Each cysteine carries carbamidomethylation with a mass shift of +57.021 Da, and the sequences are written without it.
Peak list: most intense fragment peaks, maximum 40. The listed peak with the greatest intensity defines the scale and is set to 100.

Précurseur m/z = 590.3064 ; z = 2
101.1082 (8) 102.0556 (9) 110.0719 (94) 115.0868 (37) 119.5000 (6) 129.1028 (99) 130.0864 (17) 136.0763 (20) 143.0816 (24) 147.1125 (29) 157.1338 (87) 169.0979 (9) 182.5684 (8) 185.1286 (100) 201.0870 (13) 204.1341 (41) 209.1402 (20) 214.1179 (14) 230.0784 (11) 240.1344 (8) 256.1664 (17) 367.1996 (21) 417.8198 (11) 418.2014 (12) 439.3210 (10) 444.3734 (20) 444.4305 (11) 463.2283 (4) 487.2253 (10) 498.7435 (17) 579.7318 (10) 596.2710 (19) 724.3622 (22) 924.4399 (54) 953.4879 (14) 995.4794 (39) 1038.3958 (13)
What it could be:
  LAAAEKDNYGK - 99%
Molecular formula: C51H82N14O18
Explained intensity: 73%
Cleavages seen: 7 of 10
From protein: AFP-like domain-containing protein (HMPREF9195_00789, A0AA87TF72)
Residues whose order the peaks leave open: L1-A2, A4-E5, D7-N8
Fragment assignments: 147.11 = y_1+, 204.13 = y_2+, 367.20 = y_3+, 596.27 = y_5+, 724.36 = y_6+, 924.44 = y_8+, 995.48 = y_9+, 185.13 = b_2+, 256.17 = b_3+, 129.10 = y_1-H2O+, 130.09 = y_1-NH3+, 463.23 = y_4-H2O+, 418.20 = y_7-H2O++, 157.13 = a_2+, 115.09 = internal AA-CO, 143.08 = internal AA, 201.09 = internal AE, 214.12 = internal AAA, 230.08 = internal DN, 101.11 = imm(K), 102.06 = imm(E), 136.08 = imm(Y)

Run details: Peptides were generated by digestion with trypsin. Acquisition instrument: Q Exactive.